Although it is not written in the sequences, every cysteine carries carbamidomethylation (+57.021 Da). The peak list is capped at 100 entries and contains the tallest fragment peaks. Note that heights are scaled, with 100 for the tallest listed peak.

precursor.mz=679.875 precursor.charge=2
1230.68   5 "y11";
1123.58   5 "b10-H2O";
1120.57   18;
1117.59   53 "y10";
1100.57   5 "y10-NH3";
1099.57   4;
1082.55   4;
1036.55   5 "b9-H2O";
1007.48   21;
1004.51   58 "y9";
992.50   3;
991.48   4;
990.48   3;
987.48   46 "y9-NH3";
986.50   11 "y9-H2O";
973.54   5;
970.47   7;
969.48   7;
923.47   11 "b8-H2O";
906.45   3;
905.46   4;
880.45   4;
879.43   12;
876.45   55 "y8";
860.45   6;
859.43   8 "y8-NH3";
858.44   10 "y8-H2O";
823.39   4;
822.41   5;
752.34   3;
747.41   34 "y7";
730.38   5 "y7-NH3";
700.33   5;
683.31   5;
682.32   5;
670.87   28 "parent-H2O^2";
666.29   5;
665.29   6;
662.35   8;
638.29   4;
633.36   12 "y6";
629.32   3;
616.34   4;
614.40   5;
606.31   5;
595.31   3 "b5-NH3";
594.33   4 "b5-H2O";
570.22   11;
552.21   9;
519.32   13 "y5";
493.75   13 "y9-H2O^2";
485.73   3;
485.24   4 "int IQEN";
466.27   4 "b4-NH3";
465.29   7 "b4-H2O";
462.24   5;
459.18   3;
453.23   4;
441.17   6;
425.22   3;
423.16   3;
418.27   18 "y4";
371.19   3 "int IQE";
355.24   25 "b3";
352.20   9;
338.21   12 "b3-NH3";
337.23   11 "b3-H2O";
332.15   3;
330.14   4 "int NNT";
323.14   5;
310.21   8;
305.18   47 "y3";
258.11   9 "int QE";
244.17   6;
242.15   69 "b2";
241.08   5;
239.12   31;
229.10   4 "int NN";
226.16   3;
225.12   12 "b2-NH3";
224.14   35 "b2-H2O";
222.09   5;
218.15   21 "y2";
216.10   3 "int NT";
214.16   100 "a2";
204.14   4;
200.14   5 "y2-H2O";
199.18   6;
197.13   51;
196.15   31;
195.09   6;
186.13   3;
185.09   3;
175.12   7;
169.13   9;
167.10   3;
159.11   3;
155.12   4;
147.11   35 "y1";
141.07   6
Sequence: QLIQENNTLSAK, 0.90
Modified residues: none
Elemental formula: C57H99N17O21
Calculated monoisotopic mass: 1357.7201 Da
Intensity explained: 66%
Bonds covered: 11 of 11
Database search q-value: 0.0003
Protein: Endothelial-monocyte activating polypeptide II (692809, Q2F6A4)
Protein's organism: Bombyx mori
Precursor neutral mass: 1357.735 Da

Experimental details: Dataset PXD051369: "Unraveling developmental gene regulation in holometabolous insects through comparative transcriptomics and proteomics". This sample is of Bombyx mori origin. The sample: material: whole animal; time: egg, freshly laid (white); stage: egg. enzyme=trypsin. Instrument = Orbitrap Exploris 480; fragmentation = HCD.